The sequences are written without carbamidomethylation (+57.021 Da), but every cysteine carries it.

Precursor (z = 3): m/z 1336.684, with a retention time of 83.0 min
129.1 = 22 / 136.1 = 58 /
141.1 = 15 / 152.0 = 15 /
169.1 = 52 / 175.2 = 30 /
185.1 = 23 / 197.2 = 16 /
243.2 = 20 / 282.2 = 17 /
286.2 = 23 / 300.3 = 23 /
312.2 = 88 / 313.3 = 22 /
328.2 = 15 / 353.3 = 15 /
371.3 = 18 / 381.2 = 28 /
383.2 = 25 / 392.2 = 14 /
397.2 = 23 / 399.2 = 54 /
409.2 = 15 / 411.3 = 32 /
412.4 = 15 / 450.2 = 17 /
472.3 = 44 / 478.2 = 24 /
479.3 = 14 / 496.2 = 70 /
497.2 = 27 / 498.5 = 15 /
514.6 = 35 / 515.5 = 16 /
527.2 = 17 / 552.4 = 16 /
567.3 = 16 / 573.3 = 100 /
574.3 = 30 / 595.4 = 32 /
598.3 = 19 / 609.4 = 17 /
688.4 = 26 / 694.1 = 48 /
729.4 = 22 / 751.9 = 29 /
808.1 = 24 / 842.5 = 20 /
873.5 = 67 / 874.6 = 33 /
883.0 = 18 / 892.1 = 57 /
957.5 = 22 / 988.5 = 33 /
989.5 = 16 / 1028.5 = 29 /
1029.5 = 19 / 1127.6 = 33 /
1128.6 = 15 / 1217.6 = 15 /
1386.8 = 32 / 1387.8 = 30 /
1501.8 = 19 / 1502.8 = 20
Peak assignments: y1 +R = 175.2, y4 +PAE = 472.3, y5 +T = 573.3, y6 +D = 688.4, y8 +GK = 873.5, y9 +D = 988.5, y10^2 +D = 552.4, y13 +GIL = 1386.8, y13^2 = 694.1, y14 +N(deam) = 1501.8, y15^2 +I = 808.1, y17^2 +PA = 892.1, b2 +NK = 243.2, b3 +G = 300.3, b4 +V = 399.2, b5 +Q = 527.2, b6 +A = 598.3, b7 +M = 729.4, b8 +L = 842.5, b9 +D = 957.5, b10 +A = 1028.5, b11 +V = 1127.6, y2-18 = 286.2, b3-18 = 282.2, b4-18 = 381.2, a4 = 371.3, imm(Y) = 136.1, y5 M+1 = 574.3, y8 M+1 = 874.6, y9 M+1 = 989.5, b10 M+1 = 1029.5, b11 M+1 = 1128.6, y13 M+1 = 1387.8
Possible peptides:
- NKGVQAMLDAVIDYLPSPVDVPAIN(deam)GILDDGKDTPAER (90%)
PTMs: deamidation on N25
Formula: C175H283N45O60S
Bonds covered: 21 of 37
Stretches of unproven order: N1-K2, I12-V21, P22-A23, G26-L28, G31-K32, P35-E37

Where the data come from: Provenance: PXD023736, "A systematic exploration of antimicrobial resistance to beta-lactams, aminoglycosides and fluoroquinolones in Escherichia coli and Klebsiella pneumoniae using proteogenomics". Organism: Escherichia coli. The sample: material: cell pellet; medium: Mueller-Hinton II broth; time: overnight culture. Digestion was done with trypsin. The mass spectrometer used was Orbitrap Fusion Lumos, with HCD as the fragmentation method. Low-resolution MS/MS; allow 0.5 m/z on fragment masses.